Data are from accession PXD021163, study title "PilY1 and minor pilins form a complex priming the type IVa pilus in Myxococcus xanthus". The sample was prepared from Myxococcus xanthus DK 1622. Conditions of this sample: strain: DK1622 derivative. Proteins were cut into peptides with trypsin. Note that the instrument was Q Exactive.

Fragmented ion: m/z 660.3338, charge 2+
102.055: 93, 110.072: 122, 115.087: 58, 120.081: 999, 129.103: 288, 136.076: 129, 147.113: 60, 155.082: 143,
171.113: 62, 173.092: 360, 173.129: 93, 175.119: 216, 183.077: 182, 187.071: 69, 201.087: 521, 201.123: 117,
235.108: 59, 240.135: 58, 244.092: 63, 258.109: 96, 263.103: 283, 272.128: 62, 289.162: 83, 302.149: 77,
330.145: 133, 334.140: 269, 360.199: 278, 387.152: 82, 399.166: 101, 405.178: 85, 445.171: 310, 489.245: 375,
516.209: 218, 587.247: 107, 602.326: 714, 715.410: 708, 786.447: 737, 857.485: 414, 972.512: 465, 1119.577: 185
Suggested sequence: EAFDAALLEANR
How sure: 99%
Competing matches: -
Calculated mass: 1318.6517 Da
Error: +1.0 ppm
Matched intensity: 84%
Bonds covered: 10 of 11
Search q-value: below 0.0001
Protein: Uncharacterized protein (MXAN_1592, Q1DBX9)
Position in protein: 299-310
Order taken from the database: E1-A2
What each peak is: {"175.119": "y1", "289.162": "y2", "360.199": "y3", "489.245": "y4", "602.326": "y5", "715.410": "y6", "786.447": "y7", "857.485": "y8", "972.512": "y9", "1119.577": "y10", "201.087": "b2", "183.077": "b2-H2O", "330.145": "b3-H2O", "445.171": "b4-H2O", "516.209": "b5-H2O", "587.247": "b6-H2O", "102.055": "a1", "173.092": "a2", "187.071": "int DA", "235.108": "int FD-CO", "258.109": "int DAA", "263.103": "int FD", "334.140": "int AFD", "405.178": "int AFDA", "120.081": "immonium F"}